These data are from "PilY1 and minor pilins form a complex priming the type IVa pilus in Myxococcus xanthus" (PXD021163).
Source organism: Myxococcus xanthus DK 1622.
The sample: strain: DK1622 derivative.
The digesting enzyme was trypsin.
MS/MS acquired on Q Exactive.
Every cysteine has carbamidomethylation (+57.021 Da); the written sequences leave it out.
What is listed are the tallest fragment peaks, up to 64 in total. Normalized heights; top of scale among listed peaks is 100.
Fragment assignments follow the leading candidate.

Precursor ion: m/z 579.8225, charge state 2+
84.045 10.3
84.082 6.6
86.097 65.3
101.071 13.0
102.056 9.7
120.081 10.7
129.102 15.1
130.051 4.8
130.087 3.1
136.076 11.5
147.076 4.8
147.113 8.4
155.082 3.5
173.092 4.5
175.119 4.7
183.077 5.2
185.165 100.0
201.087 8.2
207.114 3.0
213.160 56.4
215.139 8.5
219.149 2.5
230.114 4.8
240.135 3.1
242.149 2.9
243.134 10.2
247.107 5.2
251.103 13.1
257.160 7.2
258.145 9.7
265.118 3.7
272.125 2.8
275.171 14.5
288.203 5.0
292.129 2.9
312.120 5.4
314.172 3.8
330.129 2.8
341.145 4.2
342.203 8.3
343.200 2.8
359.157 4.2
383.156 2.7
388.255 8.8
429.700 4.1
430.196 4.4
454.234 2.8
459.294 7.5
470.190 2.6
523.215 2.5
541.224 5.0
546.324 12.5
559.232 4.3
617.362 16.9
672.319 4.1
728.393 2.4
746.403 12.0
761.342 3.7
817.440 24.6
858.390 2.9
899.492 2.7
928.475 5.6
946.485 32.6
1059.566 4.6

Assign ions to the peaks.
147.113 y1, 275.171 y2, 388.255 y3, 459.294 y4, 546.324 y5, 617.362 y6, 746.403 y7, 817.440 y8, 946.485 y9, 1059.566 y10, 213.160 b2, 342.203 b3, 129.102 y1-H2O, 130.087 y1-NH3, 257.160 y2-H2O, 258.145 y2-NH3, 728.393 y7-H2O, 928.475 y9-H2O, 185.165 a2, 173.092 internal-EA-CO, 183.077 internal-EA-H2O, 201.087 internal-EA, 215.139 internal-LE-CO, 230.114 internal-ASA, 242.149 internal-IQ, 243.134 internal-LE, 272.125 internal-AEA, 312.120 internal-EAE-H2O, 314.172 internal-LEA, 330.129 internal-EAE, 343.200 internal-ASAI, 359.157 internal-AEAS, 84.045 imm(E-H2O), 84.082 imm(K-NH3), 86.097 imm(L/I), 101.071 imm(Q), 102.056 imm(E)

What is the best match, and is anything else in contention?
VLEAEASAIQK
ID confidence: 99%

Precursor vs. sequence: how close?
The expected m/z is 579.8219, making the error +1.1 ppm.

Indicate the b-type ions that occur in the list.
b2 and b3.

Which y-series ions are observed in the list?
y1, y2, y3, y4, y5, y6, y7, y8, y9 and y10.